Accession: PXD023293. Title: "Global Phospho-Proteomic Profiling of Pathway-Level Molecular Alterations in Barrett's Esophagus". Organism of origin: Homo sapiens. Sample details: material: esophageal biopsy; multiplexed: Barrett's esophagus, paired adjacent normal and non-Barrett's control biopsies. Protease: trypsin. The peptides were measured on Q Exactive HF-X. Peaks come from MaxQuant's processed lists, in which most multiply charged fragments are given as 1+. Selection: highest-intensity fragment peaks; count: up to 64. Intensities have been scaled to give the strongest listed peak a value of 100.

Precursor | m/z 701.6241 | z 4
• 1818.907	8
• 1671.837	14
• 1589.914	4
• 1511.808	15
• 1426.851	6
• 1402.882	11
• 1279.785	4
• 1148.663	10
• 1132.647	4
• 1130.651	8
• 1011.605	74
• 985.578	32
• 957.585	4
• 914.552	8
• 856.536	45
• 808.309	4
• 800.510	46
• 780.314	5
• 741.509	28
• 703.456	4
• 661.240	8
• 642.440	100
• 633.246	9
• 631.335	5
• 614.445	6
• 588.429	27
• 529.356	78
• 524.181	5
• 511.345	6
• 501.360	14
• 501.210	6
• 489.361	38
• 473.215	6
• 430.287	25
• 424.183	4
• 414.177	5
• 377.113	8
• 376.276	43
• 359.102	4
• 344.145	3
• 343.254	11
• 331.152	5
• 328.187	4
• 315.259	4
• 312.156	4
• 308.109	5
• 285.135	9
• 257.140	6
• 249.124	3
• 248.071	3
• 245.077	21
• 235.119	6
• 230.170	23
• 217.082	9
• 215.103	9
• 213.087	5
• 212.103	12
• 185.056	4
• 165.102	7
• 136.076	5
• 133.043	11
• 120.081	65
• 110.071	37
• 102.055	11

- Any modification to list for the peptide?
  Yes. Modification(s): a TMT 6/10/11-plex tag on the N-terminus, carbamidomethylation on C9 and a TMT 6/10/11-plex tag on K20.

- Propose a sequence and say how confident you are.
  1. [TMT6plex]-LSVLVDEFC[Carbamidomethyl]SEFHPNPDVLK[TMT6plex] [0.99]

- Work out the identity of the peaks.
  E immonium 102.055; H immonium 110.071; F immonium 120.081; C(cam) immonium 133.043; int. PN 212.103; int. PD 213.087; int. VD 215.103; int. SE 217.082; cleaved tag 230.170; int. HP 235.119; int. DE 245.077; int. C[Carbamidomethyl]S 248.071; int. FH-CO 257.140; int. FH 285.135; int. FC[Carbamidomethyl] 308.109; int. PDV 312.156; a1+ 315.259; int. LVD 328.187; b1+ 343.254; int. VDE 344.145; int. C[Carbamidomethyl]SE-H2O 359.102; y1+ 376.276; int. C[Carbamidomethyl]SE 377.113; int. EFH 414.177; int. PNPD 424.183; b2+ 430.287; y2+ 489.361; int. SEFH 501.210; a3+ 501.360; b3-H2O+ 511.345; int. EFC[Carbamidomethyl]S 524.181; b3+ 529.356; y3+ 588.429; a4+ 614.445; b4+ 642.440; y4+ 703.456; b5+ 741.509; y5+ 800.510; b6+ 856.536; y6+ 914.552; a7+ 957.585; b7+ 985.578; y7+ 1011.605; y8-H2O+ 1130.651; b8+ 1132.647; y8+ 1148.663; y11+ 1511.808; y12+ 1671.837; y13+ 1818.907

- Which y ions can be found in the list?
  y1, y2, y3, y4, y5, y6, y7, y8, y11, y12 and y13.

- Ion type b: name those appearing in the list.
  b1, b2, b3, b4, b5, b6, b7 and b8.

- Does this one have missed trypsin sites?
  No missed sites.

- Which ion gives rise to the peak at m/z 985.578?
  m/z 985.578 corresponds to b7+, i.e. the first 7 residues (LSVLVDE), charge 1+.